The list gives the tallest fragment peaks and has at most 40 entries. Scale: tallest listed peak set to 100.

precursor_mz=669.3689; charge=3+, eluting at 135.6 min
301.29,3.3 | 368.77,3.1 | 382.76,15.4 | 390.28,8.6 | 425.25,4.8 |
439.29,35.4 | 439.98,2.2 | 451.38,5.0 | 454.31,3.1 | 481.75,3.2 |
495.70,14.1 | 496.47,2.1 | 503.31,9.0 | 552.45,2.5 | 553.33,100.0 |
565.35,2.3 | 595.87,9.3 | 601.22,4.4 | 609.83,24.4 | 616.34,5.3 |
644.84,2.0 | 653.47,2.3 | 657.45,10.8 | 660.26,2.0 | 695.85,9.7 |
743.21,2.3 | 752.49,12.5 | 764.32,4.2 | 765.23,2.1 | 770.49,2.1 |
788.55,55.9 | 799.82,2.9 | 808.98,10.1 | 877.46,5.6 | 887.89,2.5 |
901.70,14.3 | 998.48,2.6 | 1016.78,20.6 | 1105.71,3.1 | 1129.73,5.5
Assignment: (tmt)-SHFYLLDIN(deam)GLLGTGR
Confidence: probable, 85%
Molecular formula: C89[13C]4H145N22[15N]O26 | Precursor mass error: +0.6 ppm | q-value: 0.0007 | Protein's organism: Paratrimastix pyriformis | Precursor neutral mass: 2005.085 Da | Stretches of unproven order: S1-H2, N9-G10, G13-R16
What each peak is:
  390.28 y4
  503.31 y5
  616.34 y6
  788.55 y8
  901.70 y9
  451.38 y9(2+)
  1016.78 y10
  1129.73 y11
  565.35 y11(2+)
  454.31 b2
  301.29 b3(2+)
  764.32 b4
  382.76 b4(2+)
  877.46 b5
  439.29 b5(2+)
  495.70 b6(2+)
  1105.71 b7
  553.33 b7(2+)
  609.83 b8(2+)
  695.85 b10(2+)
  752.49 b11(2+)
  808.98 b12(2+)
  770.49 y8-H2O
  765.23 b4 M+1

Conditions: In terms of species, the sample is from Paratrimastix pyriformis. Sample details: material: cells; tmt channels: differential centrifugation subcellular fractions (LOPIT). Digestion protease: trypsin. Fragmentation was carried out by CID, with Orbitrap Fusion as the instrument. Fragment masses are of low resolution, good to about 0.5 m/z.